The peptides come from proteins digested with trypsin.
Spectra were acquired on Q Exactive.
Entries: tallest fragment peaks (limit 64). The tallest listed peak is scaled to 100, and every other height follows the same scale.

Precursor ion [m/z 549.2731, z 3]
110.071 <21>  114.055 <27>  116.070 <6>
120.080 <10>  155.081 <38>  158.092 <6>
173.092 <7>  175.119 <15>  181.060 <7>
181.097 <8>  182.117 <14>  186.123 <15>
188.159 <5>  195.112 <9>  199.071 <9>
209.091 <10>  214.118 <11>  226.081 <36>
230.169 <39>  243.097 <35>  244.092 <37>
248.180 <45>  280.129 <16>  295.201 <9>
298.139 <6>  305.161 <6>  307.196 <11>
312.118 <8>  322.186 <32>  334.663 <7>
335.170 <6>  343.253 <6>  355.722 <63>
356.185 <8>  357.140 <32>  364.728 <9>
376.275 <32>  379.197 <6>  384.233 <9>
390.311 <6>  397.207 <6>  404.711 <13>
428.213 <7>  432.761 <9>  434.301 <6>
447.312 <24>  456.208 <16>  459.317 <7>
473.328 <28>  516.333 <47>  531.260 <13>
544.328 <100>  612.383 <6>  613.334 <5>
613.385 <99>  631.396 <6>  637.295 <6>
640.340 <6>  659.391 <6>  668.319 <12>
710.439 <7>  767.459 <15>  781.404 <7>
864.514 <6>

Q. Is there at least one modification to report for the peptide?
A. Affirmative: acetylation on the N-terminus, phosphorylation on S11 and a TMT 6/10/11-plex tag on K13.

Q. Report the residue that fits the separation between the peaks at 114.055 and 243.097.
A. The gap is 129.042, which matches glutamate (E), residue mass 129.043.

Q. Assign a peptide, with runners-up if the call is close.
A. (+42.01)-AENVVEPGPPS(+79.97)AK(+229.16) (0.99)

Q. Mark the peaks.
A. 114.06 = b1; 230.17 = whole tag; 243.10 = b2; 307.20 = y4-H3PO4++; 355.72 = y5-H3PO4++; 356.19 = y4++; 357.14 = b3; 376.28 = y1; 384.23 = y6-H3PO4++; 404.71 = y5++; 428.21 = a4; 432.76 = y7-H3PO4++; 447.31 = y2; 456.21 = b4; 516.33 = y3-H3PO4; 613.39 = y4-H3PO4; 710.44 = y5-H3PO4; 767.46 = y6-H3PO4; 864.51 = y7-H3PO4

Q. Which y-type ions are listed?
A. y1, y2, y4 and y5.

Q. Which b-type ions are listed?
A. b1, b2, b3 and b4.

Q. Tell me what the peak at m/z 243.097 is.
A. The annotation at m/z 243.097 is b2, which stands for the first 2 residues (AE), charge 1+.

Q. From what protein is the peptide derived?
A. Histone acetyltransferase p300 (EP300, Q09472), residues 2 to 14.